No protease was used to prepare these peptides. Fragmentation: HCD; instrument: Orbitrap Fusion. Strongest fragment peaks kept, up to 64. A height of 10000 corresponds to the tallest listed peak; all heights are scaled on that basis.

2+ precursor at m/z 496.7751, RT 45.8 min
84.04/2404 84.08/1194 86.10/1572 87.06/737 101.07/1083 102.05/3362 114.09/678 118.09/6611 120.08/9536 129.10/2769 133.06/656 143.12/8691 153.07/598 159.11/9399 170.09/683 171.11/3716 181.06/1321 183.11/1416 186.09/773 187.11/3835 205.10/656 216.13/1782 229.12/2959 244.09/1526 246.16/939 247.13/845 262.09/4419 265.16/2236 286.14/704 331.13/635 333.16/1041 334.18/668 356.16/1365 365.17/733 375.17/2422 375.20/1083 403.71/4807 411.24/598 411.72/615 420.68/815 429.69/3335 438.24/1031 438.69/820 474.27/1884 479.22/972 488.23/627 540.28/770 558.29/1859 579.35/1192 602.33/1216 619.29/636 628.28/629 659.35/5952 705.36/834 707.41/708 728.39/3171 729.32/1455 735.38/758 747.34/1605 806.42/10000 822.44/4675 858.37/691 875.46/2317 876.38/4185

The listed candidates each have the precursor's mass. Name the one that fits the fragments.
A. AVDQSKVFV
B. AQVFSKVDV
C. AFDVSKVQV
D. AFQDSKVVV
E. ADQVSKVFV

Candidate A. Matched b and y ions per candidate: 11 for A, 3 for B, 3 for C, 3 for D and 6 for E.

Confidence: 0.99
Annotation: 84.04 is imm. Q-17; 84.08 is imm. K-17; 101.07 is imm. Q; 118.09 is y1; 120.08 is imm. F; 143.12 is a2; 171.11 is b2; 265.16 is y2; 286.14 is b3; 331.13 is int DQS; 411.72 is y7^2+; 438.24 is b8^2+; 579.35 is y5; 707.41 is y6; 728.39 is b7; 822.44 is y7; 875.46 is b8
Further peaks fit a co-eluting peptide: SVFGQVERA [z=2] - 187.11 is b2; 246.16 is y2; 334.18 is b3; 375.20 is y3; 474.27 is y4; 602.33 is y5; 659.35 is y6; 806.42 is y7